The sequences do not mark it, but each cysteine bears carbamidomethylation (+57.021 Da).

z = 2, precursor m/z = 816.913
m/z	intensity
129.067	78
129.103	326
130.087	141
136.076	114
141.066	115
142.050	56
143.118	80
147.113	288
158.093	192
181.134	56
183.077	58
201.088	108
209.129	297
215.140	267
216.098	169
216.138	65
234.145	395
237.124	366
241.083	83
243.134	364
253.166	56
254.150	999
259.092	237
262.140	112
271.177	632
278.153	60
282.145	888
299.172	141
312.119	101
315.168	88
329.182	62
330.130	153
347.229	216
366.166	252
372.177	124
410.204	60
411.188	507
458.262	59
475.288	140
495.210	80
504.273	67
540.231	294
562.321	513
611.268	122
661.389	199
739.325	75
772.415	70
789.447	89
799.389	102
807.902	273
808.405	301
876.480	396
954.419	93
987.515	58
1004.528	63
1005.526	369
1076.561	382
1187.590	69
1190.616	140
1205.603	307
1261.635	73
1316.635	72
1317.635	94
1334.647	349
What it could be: no reliable match
Neutral mass: 1631.811 Da

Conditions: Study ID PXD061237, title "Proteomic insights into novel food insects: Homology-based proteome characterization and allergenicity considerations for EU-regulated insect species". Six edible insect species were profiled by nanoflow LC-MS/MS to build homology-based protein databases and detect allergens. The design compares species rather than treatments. Sample conditions: material: dried whole insect powder. The sample was digested using trypsin. Instrument | Q Exactive HF.